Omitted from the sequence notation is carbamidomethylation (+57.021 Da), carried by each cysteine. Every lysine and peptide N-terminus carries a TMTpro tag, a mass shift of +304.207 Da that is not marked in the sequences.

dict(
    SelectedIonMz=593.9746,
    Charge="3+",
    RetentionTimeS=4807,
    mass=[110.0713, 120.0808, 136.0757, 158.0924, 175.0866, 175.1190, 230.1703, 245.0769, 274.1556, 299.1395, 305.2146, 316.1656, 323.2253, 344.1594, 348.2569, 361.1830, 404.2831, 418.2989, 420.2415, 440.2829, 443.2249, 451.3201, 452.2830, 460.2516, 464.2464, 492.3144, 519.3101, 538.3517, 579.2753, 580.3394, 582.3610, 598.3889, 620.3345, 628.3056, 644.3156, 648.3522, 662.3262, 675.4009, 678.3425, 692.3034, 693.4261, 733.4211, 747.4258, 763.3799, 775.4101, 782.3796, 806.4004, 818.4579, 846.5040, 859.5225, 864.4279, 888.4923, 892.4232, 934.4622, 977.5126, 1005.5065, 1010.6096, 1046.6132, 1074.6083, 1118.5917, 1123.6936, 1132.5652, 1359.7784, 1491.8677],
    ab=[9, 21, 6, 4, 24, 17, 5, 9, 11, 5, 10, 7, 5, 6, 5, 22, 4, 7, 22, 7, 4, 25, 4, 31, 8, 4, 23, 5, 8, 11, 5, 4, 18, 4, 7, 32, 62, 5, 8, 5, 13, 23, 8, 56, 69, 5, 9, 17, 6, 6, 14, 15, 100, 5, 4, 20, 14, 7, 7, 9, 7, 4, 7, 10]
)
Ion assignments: y1 175.1190, y3 361.1830, y4 460.2516, y5 662.3262, y6 775.4101, y7 888.4923, y9 1132.5652, b1 420.2415, b2 519.3101, b3 648.3522, b4 763.3799, b5 892.4232, b6 1005.5065, b7 1118.5917, y1-17 158.0924, y3-17 344.1594, y4-17 443.2249, y5-18 644.3156, a5 864.4279, a6 977.5126, int(ED) 245.0769, int(LW(ox)) 316.1656, intact tag 305.2146
Candidate: DVEDEILW(ox)VGER - 0.90
Modifications: oxidation on W8 | Chemical formula: C72[13C]7H123N17[15N]2O27 | Calculated monoisotopic mass: 1778.9011 Da | Error: +0.5 ppm | Explained intensity: 60% | Backbone bonds with an ion: 10 of 11 | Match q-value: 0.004 | Protein match: Spectrin beta chain (Sptbn1, A6JQC5) | Position in protein: 1493-1504 | Species: Rattus norvegicus

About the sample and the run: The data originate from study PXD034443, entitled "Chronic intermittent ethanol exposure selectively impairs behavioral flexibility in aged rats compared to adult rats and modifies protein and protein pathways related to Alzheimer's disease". The biological source of the sample is Rattus norvegicus. Conditions of this sample: material: hippocampus; time: aged (70 weeks old at start); tmt mix: ethanol gavage and water gavage rats; fraction: 6. Proteolytic enzyme: trypsin. The experiment used Q Exactive HF as its mass spectrometer.